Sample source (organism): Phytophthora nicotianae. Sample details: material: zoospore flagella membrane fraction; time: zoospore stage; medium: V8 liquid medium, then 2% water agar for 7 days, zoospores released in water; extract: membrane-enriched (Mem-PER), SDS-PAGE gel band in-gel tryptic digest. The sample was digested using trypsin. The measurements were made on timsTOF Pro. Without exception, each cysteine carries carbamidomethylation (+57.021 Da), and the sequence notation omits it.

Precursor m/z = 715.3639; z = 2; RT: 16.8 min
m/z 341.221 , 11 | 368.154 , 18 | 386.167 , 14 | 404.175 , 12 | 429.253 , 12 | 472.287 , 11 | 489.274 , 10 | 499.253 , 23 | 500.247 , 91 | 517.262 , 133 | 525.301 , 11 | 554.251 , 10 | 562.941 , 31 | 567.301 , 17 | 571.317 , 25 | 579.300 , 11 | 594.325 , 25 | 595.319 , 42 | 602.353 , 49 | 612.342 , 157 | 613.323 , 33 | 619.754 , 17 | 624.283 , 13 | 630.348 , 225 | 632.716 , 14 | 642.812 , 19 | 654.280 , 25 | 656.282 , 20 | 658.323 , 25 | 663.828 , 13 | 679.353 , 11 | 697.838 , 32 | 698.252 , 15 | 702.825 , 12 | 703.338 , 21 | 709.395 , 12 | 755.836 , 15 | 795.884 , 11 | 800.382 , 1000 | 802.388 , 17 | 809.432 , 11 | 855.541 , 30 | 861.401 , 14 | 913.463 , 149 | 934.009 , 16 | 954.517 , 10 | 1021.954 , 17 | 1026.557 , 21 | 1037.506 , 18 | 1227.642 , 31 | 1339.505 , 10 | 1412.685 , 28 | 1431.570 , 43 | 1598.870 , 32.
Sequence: TTSNLIPPSDAADK (prob. 90%)
Formula: C60H100N16O24
Calculated mass: 1428.7096 Da
Share of listed intensity explained: 70%
Peak labels: 703.338 y7, 800.382 y8, 913.463 y9, 1026.557 y10, 1227.642 y12, 404.175 b4, 517.262 b5, 630.348 b6, 386.167 b4-H2O, 499.253 b5-H2O, 612.342 b6-H2O, 613.323 b6-NH3, 709.395 b7-H2O, 602.353 a6, 341.221 NLI internal